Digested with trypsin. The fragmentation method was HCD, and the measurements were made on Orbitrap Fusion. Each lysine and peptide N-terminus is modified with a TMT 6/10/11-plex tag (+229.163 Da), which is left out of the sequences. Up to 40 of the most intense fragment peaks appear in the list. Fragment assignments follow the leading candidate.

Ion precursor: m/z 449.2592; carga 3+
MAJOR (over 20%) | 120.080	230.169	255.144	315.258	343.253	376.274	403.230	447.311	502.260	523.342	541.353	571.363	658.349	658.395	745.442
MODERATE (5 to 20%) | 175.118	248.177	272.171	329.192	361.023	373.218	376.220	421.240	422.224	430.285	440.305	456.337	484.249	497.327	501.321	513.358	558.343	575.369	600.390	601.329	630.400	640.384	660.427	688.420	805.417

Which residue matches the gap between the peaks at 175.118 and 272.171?
Peak-to-peak difference 97.053; matches proline (P), residue mass 97.053.

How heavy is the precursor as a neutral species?
Using (m/z − 1.00728) × 3, the mass is 1344.756 Da.

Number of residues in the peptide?
Residues: 10.

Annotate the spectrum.
m/z 175.118: y1 +R
m/z 272.171: y2 +P
m/z 373.218: y3 +T
m/z 502.260: y4 +E
m/z 601.329: y5 +V
m/z 658.349: y6 +G
m/z 805.417: y7 +F
m/z 343.253: b1 +L
m/z 440.305: b2 +P
m/z 541.353: b3 +T
m/z 688.420: b4 +F
m/z 745.442: b5 +G
m/z 255.144: y2-NH3
m/z 484.249: y4-H2O
m/z 523.342: b3-H2O
m/z 315.258: a1
m/z 513.358: a3
m/z 660.427: a4
m/z 120.080: F immonium
m/z 230.169: cleaved tag

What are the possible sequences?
{"LPTFGVETPR": 0.99}

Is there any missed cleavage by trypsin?
Zero.

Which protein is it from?
3',5'-cyclic-AMP phosphodiesterase, isoform F (dnc, Q8IRU4), residues 243 to 252 (not unique: other genes encoding it, 3).

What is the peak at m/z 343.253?
That peak, m/z 343.253, is b1: the first residue (L), charge 1+.